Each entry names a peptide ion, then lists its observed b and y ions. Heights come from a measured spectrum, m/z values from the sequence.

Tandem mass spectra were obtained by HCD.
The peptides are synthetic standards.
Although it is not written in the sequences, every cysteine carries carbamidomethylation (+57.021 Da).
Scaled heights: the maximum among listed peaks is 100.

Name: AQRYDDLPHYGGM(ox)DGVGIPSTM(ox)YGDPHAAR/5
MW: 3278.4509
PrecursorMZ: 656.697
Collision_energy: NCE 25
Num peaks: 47
175.119 1 y1
227.630 1 y4(2+)
246.156 1 y2
276.156 19 y5(2+)
317.193 3 y3
317.651 1 b5(2+)
356.204 1 b3
362.180 1 y7(2+)
375.164 1 b6(2+)
431.706 1 b7(2+)
440.200 24 y12(3+)
443.712 1 y8(2+)
454.252 1 y4
458.546 1 b12(3+)
477.894 1 y13(3+)
507.558 2 b13(3+)
517.230 1 y9(2+)
545.900 7 b14(3+)
548.762 1 b9(2+)
551.305 16 y5
564.907 8 b15(3+)
567.753 4 y10(2+)
597.930 1 b16(3+)
611.269 4 y11(2+)
616.937 4 b17(3+)
630.294 1 b10(2+)
634.294 1 b5
659.796 100 y12(2+)
666.332 1 y6
687.315 3 b12(2+)
716.338 1 y13(2+)
723.353 3 y7
744.849 5 y14(2+)
749.321 3 b6
760.833 3 b13(2+)
818.346 3 b14(2+)
846.857 21 b15(2+)
862.405 3 b7
886.417 3 y8
896.391 12 b16(2+)
924.902 39 b17(2+)
981.444 6 b18(2+)
982.435 4 y19(2+)
1033.452 1 y9
1096.517 1 b9
1134.500 1 y10
1259.580 1 b10

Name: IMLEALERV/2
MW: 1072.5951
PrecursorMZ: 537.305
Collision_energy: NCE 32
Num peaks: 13
118.086 1 y1
245.132 35 b2
274.187 4 y2
358.216 3 b3
403.230 6 y3
415.243 1 y7(2+)
480.763 1 y8(2+)
487.258 1 b4
516.314 11 y4
587.351 39 y5
716.394 48 y6
829.478 100 y7
960.518 26 y8

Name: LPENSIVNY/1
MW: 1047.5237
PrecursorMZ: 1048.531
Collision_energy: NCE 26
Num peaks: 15
182.081 1 y1
211.144 7 b2
296.124 8 y2
340.187 8 b3
395.193 8 y3
454.230 31 b4
508.277 3 y4
541.262 92 b5
595.309 4 y5
654.346 95 b6
709.352 8 y6
753.414 100 b7
838.394 2 y7
867.457 43 b8
935.447 19 y8

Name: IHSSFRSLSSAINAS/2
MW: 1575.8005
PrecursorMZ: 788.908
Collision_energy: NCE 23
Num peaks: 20
177.087 2 y2
251.150 25 b2
291.130 12 y3
338.182 4 b3
404.214 4 y4
551.786 4 b10(2+)
587.304 29 b11(2+)
643.846 29 b12(2+)
649.315 4 y7
700.868 73 b13(2+)
732.365 17 y14(2+)
736.386 100 b14(2+)
928.500 3 b8
1015.532 4 b9
1102.564 3 b10
1152.601 3 y11
1173.601 10 b11
1239.633 2 y12
1286.685 24 b12
1326.665 20 y13

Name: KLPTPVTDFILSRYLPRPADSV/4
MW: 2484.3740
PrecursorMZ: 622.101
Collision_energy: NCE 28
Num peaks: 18
118.086 61 y1
205.118 36 y2
242.186 35 b2
269.173 18 b5(2+)
440.287 90 b4
488.235 13 y5
630.838 24 y11(2+)
636.408 47 b6
687.380 95 y12(2+)
734.930 13 b13(2+)
741.389 77 y7
743.922 71 y13(2+)
816.461 24 b14(2+)
817.457 79 y14(2+)
852.483 39 b8
874.970 49 y15(2+)
925.494 100 y16(2+)
999.551 28 b9

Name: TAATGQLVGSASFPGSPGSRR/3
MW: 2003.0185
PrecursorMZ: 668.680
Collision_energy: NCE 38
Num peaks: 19
173.092 100 b2
175.119 58 y1
244.129 29 b3
345.177 7 b4
407.220 33 y8(2+)
480.754 9 y9(2+)
524.270 13 y10(2+)
559.789 8 y11(2+)
572.326 8 y5
603.305 16 y12(2+)
631.815 71 y13(2+)
681.350 67 y14(2+)
737.892 48 y15(2+)
801.921 16 y16(2+)
813.433 23 y8
830.432 49 y17(2+)
880.956 44 y18(2+)
916.474 32 y19(2+)
1262.624 8 y13